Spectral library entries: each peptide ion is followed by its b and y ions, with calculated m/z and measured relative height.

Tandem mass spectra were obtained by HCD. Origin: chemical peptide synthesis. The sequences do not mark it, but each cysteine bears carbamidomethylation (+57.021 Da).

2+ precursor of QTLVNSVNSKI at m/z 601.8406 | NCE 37
-----
{132.102, 12%} y1+
{230.114, 78%} b2+
{260.197, 73%} y2+
{343.198, 27%} b3+
{347.229, 56%} y3+
{461.272, 92%} y4+
{536.293, 15%} b10++
{560.340, 25%} y5+
{647.372, 41%} y6+
{761.415, 100%} y7+
{860.484, 54%} y8+
{973.568, 31%} y9+
{1074.615, 12%} y10+
-----

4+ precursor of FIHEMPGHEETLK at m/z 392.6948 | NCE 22
-----
{147.113, 10%} y1+
{199.613, 1%} b3++
{260.197, 5%} y2+
{264.134, 7%} b4++
{304.159, 15%} y8+++
{317.150, 4%} b8+++
{329.655, 2%} b5++
{361.245, 2%} y3+
{378.698, 10%} y6++
{398.219, 9%} b3+
{407.209, 8%} y7++
{436.540, 33%} y11+++
{455.735, 100%} y8++
{474.234, 85%} y12+++
{490.287, 4%} y4+
{521.255, 7%} y9++
{527.261, 18%} b4+
{585.777, 9%} y10++
{604.264, 4%} b10++
{619.330, 8%} y5+
{654.306, 1%} y11++
{654.788, 10%} b11++
{658.302, 3%} b5+
{756.389, 1%} y6+
{813.410, 3%} y7+
{910.463, 3%} y8+
-----

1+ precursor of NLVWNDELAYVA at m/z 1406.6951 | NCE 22
-----
{984.479, 22%} b8+
{1055.516, 50%} b9+
{1218.579, 85%} b10+
{1317.647, 100%} b11+
-----

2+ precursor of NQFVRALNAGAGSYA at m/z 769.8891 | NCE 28
-----
{243.109, 67%} b2+
{253.118, 100%} y2+
{390.177, 38%} b3+
{468.209, 15%} y5+
{525.230, 17%} y6+
{536.288, 51%} b10++
{571.807, 36%} b11++
{600.318, 20%} b12++
{645.347, 34%} b5+
{716.384, 33%} b6+
{829.468, 93%} b7+
{943.511, 70%} b8+
{1014.548, 52%} b9+
{1050.533, 19%} y11+
{1071.569, 32%} b10+
{1142.607, 65%} b11+
{1199.628, 37%} b12+
{1286.660, 68%} b13+
{1296.670, 33%} y13+
-----

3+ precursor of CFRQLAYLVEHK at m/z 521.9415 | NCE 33
-----
{147.113, 12%} y1+
{207.111, 9%} y3++
{232.607, 2%} b3++
{256.645, 4%} y4++
{284.172, 63%} y2+
{296.637, 44%} b4++
{308.106, 2%} b2+
{313.187, 12%} y5++
{353.179, 45%} b5++
{388.697, 25%} b6++
{394.719, 19%} y6++
{413.214, 30%} y3+
{430.237, 4%} y7++
{464.207, 13%} b3+
{470.229, 7%} b7++
{512.283, 83%} y4+
{526.771, 2%} b8++
{592.266, 64%} b4+
{625.367, 73%} y5+
{628.859, 9%} y10++
{702.393, 7%} y11++
{705.350, 45%} b5+
{709.356, 61%} b11++
{776.387, 100%} b6+
{788.430, 76%} y6+
{859.467, 23%} y7+
{939.451, 43%} b7+
{972.551, 1%} y8+
{1052.535, 8%} b8+
{1280.646, 3%} b10+
-----

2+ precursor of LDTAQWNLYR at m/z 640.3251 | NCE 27
-----
{175.119, 100%} y1+
{229.118, 53%} b2+
{330.166, 23%} b3+
{338.182, 24%} y2+
{440.227, 23%} y6++
{451.266, 11%} y3+
{526.270, 17%} y8++
{529.262, 19%} b5+
{565.309, 56%} y4+
{583.783, 15%} y9++
{751.389, 78%} y5+
{879.447, 67%} y6+
{950.484, 30%} y7+
{1051.532, 24%} y8+
{1166.559, 28%} y9+
-----

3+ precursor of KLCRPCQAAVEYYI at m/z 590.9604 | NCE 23
-----
{132.102, 22%} y1+
{295.165, 20%} y2+
{458.229, 1%} y3+
{507.752, 1%} b8++
{543.271, 4%} b9++
{587.271, 1%} y4+
{592.805, 9%} b10++
{657.326, 56%} b11++
{738.858, 100%} b12++
{757.377, 1%} y6+
{820.390, 38%} b13++
{1085.534, 1%} b9+
{1184.603, 1%} b10+
{1313.645, 1%} b11+
-----

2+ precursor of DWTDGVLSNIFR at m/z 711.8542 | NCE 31
-----
{175.119, 41%} y1+
{302.114, 51%} b2+
{322.187, 13%} y2+
{549.314, 14%} y4+
{636.346, 56%} y5+
{749.430, 100%} y6+
{848.499, 16%} y7+
{905.520, 97%} y8+
{1020.547, 69%} y9+
{1121.595, 73%} y10+
-----